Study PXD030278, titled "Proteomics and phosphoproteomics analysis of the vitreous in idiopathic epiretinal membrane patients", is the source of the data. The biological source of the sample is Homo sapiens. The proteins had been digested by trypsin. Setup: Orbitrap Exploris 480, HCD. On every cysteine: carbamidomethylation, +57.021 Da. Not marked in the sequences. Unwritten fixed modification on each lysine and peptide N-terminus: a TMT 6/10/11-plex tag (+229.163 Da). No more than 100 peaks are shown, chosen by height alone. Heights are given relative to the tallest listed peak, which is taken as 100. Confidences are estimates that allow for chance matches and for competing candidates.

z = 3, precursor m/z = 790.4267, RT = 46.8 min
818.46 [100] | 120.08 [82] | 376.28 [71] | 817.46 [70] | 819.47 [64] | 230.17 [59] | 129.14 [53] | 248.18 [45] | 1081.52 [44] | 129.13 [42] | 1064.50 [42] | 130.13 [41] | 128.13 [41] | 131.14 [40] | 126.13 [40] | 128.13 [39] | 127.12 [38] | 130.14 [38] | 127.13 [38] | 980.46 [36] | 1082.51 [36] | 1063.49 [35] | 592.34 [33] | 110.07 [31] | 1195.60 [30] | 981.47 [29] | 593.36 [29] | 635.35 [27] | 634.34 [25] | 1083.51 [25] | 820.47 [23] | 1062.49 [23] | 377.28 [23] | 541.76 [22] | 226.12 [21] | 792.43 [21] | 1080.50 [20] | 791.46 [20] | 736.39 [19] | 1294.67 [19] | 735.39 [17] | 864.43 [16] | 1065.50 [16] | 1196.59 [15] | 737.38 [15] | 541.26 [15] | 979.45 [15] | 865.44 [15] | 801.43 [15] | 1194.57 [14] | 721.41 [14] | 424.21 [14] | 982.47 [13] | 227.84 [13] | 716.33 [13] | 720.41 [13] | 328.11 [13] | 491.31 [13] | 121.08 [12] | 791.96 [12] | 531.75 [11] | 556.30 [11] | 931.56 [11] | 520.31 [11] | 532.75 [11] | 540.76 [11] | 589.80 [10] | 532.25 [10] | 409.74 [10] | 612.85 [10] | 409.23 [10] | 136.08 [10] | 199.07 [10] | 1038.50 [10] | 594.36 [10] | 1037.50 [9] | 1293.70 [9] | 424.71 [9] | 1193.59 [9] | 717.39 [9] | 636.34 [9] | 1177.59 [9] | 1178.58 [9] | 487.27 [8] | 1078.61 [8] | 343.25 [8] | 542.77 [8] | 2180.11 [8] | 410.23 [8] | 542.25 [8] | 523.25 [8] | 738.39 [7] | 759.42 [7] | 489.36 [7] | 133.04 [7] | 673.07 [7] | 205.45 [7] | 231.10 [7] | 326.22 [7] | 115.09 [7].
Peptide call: AQ[Deamidated]GFTEDTIVFLPQTDK [good]
Mods: deamidation on Q2 | Calculated mass: 2368.2568 Da | Share of listed intensity explained: 48% | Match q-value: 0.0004 | From protein: Prostaglandin-H2 D-isomerase (PTGDS, P41222) | Residues: 169-185 | Species: Homo sapiens
Identified fragments: Imm-F at 120.08 | y1+ at 376.28 | y5+ at 817.46 | tag ion at 230.17 | reporter at 129.14 | reporter at 129.13 | b8-NH3+ iso1 at 1064.50 | reporter at 130.13 | reporter at 128.13 | reporter at 131.14 | reporter at 126.13 | reporter at 128.13 | reporter at 127.12 | reporter at 130.14 | reporter at 127.13 | b8-NH3+ at 1063.49 | y3+ at 592.34 | b4+ at 634.34 | b8-H2O+ at 1062.49 | y1+ iso1 at 377.28 | b8+ at 1080.50 | b5+ at 735.39 | b6+ at 864.43 | b8-NH3+ iso2 at 1065.50 | b7+ at 979.45 | y4+ at 720.41 | y2+ at 491.31 | Imm-F iso1 at 121.08 | y5++ iso1 at 409.74 | y5++ at 409.23 | b9+ at 1193.59 | b5-H2O+ at 717.39 | b3+ at 487.27